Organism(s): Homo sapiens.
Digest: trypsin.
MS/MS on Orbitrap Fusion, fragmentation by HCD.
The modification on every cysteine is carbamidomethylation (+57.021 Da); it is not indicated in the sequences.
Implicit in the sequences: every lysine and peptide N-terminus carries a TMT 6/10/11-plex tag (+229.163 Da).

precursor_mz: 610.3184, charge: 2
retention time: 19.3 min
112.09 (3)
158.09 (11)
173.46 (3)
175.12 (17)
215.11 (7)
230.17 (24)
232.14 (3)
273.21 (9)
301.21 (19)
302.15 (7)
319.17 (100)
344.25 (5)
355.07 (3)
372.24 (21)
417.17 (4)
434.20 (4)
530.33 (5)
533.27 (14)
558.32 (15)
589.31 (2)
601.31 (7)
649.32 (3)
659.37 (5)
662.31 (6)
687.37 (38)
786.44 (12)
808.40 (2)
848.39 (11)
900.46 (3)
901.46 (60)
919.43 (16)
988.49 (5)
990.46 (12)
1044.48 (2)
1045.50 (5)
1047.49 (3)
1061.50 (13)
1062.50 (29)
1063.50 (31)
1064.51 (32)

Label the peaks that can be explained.
175.12 [y1 +R]; 232.14 [y2 +G]; 319.17 [y3 +S]; 434.20 [y4 +D]; 533.27 [y5 +V]; 662.31 [y6 +E]; 848.39 [y7 +W]; 919.43 [y8 +A]; 301.21 [b1 +A]; 372.24 [b2 +A]; 558.32 [b3 +W]; 687.37 [b4 +E]; 786.44 [b5 +V]; 901.46 [b6 +D]; 988.49 [b7 +S]; 158.09 [y1-NH3]; 215.11 [y2-NH3]; 302.15 [y3-NH3]; 417.17 [y4-NH3]; 273.21 [a1]; 344.25 [a2]; 530.33 [a3]; 659.37 [a4]; 601.31 [precursor-H2O++]; 112.09 [immonium R-NH3]; 230.17 [intact tag]

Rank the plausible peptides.
1. AAWEVDSGR: very high

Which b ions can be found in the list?
b1, b2, b3, b4, b5, b6 and b7.